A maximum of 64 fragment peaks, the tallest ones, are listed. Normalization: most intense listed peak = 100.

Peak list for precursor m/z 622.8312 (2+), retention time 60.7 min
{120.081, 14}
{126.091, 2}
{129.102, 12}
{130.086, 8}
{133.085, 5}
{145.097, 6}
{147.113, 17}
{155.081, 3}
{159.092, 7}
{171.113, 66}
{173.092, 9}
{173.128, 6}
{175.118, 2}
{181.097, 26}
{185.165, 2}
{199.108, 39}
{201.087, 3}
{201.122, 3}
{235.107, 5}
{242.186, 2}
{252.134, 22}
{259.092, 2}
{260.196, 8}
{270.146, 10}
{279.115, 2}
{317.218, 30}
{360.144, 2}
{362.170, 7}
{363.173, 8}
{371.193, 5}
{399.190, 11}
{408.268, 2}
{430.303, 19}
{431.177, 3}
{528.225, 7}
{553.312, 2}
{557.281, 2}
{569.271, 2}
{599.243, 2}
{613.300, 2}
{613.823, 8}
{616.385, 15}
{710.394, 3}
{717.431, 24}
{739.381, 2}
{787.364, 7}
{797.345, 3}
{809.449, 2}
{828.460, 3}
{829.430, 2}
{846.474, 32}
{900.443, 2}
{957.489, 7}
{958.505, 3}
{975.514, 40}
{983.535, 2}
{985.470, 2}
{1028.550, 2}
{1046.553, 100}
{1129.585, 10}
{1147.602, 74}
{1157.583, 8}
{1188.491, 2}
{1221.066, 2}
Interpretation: PTAEETWLGLK, probability 0.99
Modified residues: none | Error: +2.4 ppm | Matched intensity: 85% | Cleavages seen: 10 of 10 | Precursor neutral mass: 1243.648 Da | Order not fixed by the main ion series: none
Peak identities: 129.102 y1-H2O, 130.086 y1-NH3, 145.097 internal TA-CO, 147.113 y1, 155.081 internal TA-H2O, 159.092 immonium W, 171.113 a2, 173.092 internal TA, 181.097 b2-H2O, 199.108 b2, 201.087 internal AE, 242.186 y2-H2O, 252.134 b3-H2O, 259.092 internal EE, 260.196 y2, 270.146 b3, 317.218 y3, 360.144 internal EET, 371.193 a4, 399.190 b4, 430.303 y4, 431.177 internal TAEE, 528.225 b5, 613.823 precursor-H2O 2+, 616.385 y5, 717.431 y6, 797.345 b7-H2O, 828.460 y7-H2O, 846.474 y7, 975.514 y8, 985.470 b9, 1028.550 y9-H2O, 1046.553 y9, 1129.585 y10-H2O, 1147.602 y10

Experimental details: The sample was sourced from Homo sapiens. Fragmentation: HCD.